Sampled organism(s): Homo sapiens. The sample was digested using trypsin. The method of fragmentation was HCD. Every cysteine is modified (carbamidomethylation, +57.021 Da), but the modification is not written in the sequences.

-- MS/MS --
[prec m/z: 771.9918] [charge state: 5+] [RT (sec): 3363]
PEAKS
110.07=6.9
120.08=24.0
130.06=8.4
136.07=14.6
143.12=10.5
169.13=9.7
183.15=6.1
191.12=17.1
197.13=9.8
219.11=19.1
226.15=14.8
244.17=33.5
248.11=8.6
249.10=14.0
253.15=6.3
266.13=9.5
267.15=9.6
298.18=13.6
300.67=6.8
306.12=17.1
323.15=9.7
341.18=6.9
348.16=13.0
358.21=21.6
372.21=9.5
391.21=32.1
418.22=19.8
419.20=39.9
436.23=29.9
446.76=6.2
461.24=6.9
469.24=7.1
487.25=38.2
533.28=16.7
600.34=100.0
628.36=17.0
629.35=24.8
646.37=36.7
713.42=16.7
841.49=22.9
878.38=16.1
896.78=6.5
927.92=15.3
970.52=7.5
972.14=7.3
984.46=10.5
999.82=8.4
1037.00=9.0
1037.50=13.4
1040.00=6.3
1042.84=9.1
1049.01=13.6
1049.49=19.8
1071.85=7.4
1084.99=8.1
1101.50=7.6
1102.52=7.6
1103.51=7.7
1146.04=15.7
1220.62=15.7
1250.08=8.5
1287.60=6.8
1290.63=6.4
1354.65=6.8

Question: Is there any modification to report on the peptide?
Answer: No reportable modification.

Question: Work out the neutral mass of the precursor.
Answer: A neutral mass of 3854.923 Da follows from (m/z − 1.00728) × 5.

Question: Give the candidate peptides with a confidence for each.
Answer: QHGIPIPVTPKNPWSMDENLMHISYEAGILENPK
Confidence in the match: 99%
Runners-up: none found

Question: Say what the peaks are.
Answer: H immonium = 110.07, Y immonium = 136.07, int PV-CO = 169.13, int PV = 197.13, y2-H2O = 226.15, y2 = 244.17, b2-H2O = 248.11, b2-NH3 = 249.10, b2 = 266.13, b5 2+ = 267.15, int PVT = 298.18, y5 2+ = 300.67, b3-NH3 = 306.12, b3 = 323.15, y3-NH3 = 341.18, y3 = 358.21, b7 2+ = 372.21, b4-H2O = 418.22, b4-NH3 = 419.20, b4 = 436.23, y4-H2O = 469.24, y4 = 487.25, b5 = 533.28, y5 = 600.34, b6-H2O = 628.36, b6-NH3 = 629.35, b6 = 646.37, y6 = 713.42, y8 = 841.49, y9 = 970.52, y18 2+ = 1037.00, y18 2+ M+1 = 1037.50, y19 2+ = 1102.52, y20 2+ = 1146.04, y11 = 1220.62, y22 2+ = 1287.60

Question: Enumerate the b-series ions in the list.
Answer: b2, b3, b4, b5, b6 and b7.

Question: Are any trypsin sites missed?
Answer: 1 missed, following K11.